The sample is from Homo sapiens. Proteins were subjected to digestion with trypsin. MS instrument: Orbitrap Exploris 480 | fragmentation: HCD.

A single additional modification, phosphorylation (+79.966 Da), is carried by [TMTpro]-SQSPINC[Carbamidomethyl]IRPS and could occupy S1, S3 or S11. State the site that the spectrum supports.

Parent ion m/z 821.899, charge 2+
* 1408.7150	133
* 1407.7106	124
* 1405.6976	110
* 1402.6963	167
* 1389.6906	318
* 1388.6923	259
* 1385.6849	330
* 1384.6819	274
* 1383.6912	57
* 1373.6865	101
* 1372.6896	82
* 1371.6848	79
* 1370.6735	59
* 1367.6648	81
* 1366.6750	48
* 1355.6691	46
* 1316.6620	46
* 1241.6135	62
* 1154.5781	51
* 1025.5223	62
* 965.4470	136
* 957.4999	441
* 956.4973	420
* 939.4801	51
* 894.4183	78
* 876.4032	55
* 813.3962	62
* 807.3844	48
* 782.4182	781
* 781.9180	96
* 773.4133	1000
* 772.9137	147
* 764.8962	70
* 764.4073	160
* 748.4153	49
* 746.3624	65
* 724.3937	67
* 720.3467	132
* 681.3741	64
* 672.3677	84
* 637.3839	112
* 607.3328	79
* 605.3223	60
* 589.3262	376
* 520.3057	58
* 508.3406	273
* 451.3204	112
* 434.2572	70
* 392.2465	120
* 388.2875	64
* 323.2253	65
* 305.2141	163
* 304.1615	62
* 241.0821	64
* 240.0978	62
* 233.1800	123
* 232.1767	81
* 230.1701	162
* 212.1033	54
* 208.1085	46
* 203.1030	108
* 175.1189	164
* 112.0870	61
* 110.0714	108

Ion evidence (b1 at 392.2465 and b2 at 520.3057) fits S3, not S1. The site that agrees with y2 at 203.1030, y6 at 746.3624 and y8 at 956.4973 is S3 and not S11. The modification is placed on S3, which gives [TMTpro]-SQS[Phospho]PINC[Carbamidomethyl]IRPS.

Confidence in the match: near certain
Marked peaks: R-17 immonium (112.0870), y2 (203.1030), whole tag (305.2141), b1 (392.2465), b2 (520.3057), b3-98 (589.3262), y6 (746.3624), precursor-98^2 (772.9137), precursor-17^2 (813.3962), y8-17 (939.4801), y8 (956.4973), y8 13C (957.4999), y9-98 (1025.5223)